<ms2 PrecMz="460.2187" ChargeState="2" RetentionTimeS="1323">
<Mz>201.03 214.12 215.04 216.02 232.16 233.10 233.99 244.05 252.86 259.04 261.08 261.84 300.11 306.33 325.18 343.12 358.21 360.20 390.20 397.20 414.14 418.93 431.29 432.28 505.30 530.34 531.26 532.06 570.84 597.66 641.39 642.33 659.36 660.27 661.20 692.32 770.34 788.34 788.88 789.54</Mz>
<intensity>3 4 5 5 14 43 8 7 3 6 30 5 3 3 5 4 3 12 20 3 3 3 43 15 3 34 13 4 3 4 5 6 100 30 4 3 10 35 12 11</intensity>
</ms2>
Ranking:
#1 MEEVAQGR | very strong
Modified residues: none | Molecular formula: C36H62N12O14S | Monoisotopic mass: 918.4229 Da | Error: -0.1 ppm | Explained intensity: 81% | Bond coverage: 6 of 7 | Protein match: Serine protease SPPA, chloroplastic (SPPA, Q9C9C0) | Protein's organism: Arabidopsis thaliana | Order not fixed by the main ion series: G7-R8
Explained peaks: y2-H2O = 214.12; y2-NH3 = 215.04; y2 = 232.16; a2 = 233.10; b2 = 261.08; y3-NH3 = 343.12; y3 = 360.20; b3 = 390.20; y4-NH3 = 414.14; y4 = 431.29; y4 isotope = 432.28; y5 = 530.34; y5 isotope = 531.26; y6-H2O = 641.39; y6-NH3 = 642.33; y6 = 659.36; y6 isotope = 660.27; y7-H2O = 770.34; y7 = 788.34

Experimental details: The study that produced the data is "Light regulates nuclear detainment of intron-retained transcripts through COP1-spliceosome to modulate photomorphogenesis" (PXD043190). Taxonomy: Arabidopsis thaliana. Conditions of this sample: genotype: DCS6 overexpression (YFP tag); treatment: immunoprecipitation bait DCS6 (YFP tag). Enzymatic digestion was performed using trypsin. Fragmentation by HCD; spectra measured on Orbitrap Fusion. The fragment scans are low resolution (about ±0.5 m/z).